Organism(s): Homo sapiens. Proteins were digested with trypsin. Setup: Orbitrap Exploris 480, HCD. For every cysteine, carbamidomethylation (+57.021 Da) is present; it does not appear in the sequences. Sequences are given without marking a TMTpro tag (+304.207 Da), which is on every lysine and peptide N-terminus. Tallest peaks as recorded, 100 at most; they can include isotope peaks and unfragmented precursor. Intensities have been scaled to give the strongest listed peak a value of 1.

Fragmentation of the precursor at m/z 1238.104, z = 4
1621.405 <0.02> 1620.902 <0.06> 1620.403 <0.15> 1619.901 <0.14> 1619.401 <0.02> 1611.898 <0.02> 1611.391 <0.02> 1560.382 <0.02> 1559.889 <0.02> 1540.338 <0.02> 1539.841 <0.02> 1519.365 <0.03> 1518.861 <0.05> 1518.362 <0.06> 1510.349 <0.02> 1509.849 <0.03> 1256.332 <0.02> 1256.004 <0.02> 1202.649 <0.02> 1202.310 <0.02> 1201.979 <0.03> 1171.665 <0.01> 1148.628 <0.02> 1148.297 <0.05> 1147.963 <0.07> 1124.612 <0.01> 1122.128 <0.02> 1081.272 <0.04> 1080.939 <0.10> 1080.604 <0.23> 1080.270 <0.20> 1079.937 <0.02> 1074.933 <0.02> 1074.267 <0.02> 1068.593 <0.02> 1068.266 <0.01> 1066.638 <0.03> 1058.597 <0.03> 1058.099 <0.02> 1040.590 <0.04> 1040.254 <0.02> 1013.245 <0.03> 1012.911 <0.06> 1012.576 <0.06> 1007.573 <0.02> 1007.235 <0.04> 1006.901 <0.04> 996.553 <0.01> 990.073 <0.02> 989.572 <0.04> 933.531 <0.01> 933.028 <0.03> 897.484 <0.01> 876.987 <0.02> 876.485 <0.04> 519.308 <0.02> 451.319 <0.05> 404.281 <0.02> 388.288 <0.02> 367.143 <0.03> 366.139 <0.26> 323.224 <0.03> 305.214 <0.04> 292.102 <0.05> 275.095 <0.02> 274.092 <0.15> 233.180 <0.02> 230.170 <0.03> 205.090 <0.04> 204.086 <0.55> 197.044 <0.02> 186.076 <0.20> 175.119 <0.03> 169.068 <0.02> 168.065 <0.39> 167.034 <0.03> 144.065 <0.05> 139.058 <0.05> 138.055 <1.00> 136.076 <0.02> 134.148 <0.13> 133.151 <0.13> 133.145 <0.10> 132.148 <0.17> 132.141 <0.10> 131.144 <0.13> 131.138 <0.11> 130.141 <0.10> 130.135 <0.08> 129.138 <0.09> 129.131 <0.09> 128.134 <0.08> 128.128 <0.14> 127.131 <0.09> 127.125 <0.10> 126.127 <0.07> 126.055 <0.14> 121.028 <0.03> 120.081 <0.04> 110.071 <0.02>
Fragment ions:
- 451.319: y1
- 1058.597: y6
- 1171.665: y7
- 404.281: b1
- 519.308: b2
- 1066.638: b4
- 876.485: b10^2
- 933.028: b11^2
- 989.572: b12^2
- 1058.099: b13^2
- 1122.128: b14^2
- 1619.901: b9-NH3
- 138.055: HexNAc fragment oxonium
- 144.065: HexNAc fragment oxonium
- 168.065: HexNAc-2H2O oxonium
- 186.076: HexNAc-H2O oxonium
- 204.086: HexNAc oxonium
- 274.092: NeuAc-H2O oxonium
- 292.102: NeuAc oxonium
- 366.139: HexHexNAc oxonium
- 1012.576: Y0^3
- 1080.270: Y1^3
- 1147.963: Y2^3
- 1201.979: Y3^3
- 1256.004: Y4^3
- 1518.362: Y0^2
- 110.071: H immonium
- 305.214: cleaved tag
- 126.127: reporter ion
- 127.125: reporter ion
- 127.131: reporter ion
- 128.128: reporter ion
- 128.134: reporter ion
- 129.131: reporter ion
- 129.138: reporter ion
- 130.135: reporter ion
- 130.141: reporter ion
- 131.138: reporter ion
- 131.144: reporter ion
- 132.141: reporter ion
- 132.148: reporter ion
- 133.145: reporter ion
- 133.151: reporter ion
- 134.148: reporter ion
- 139.058: HexNAc fragment oxonium+i
- 169.068: HexNAc-2H2O oxonium+i
- 205.090: HexNAc oxonium+i
- 275.095: NeuAc-H2O oxonium+i
- 367.143: HexHexNAc oxonium+i
- 876.987: b10^2+i
- 933.531: b11^2+i
- 990.073: b12^2+i
- 1012.911: Y0^3+i
- 1013.245: Y0^3+2i
- 1080.604: Y1^3+i
- 1080.939: Y1^3+2i
- 1081.272: Y1^3+3i
- 1148.297: Y2^3+i
- 1148.628: Y2^3+2i
- 1202.310: Y3^3+i
- 1202.649: Y3^3+2i
- 1256.332: Y4^3+i
- 1518.861: Y0^2+i
- 1519.365: Y0^2+2i
- 1620.902: b9-NH3+i
Candidate sequences: {"VDKDLQSLEDILHQVEN[+1913.6770]K": 0.90}
PTMs: an N-glycan of composition HexNAc4Hex5NeuAc1 on N17; Calculated monoisotopic mass: 4948.3891 Da; Explained intensity: 85%; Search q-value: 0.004; Protein match: Fibrinogen gamma chain (FGG, P02679); Residues: 62-79; Observed mass: 4948.387 Da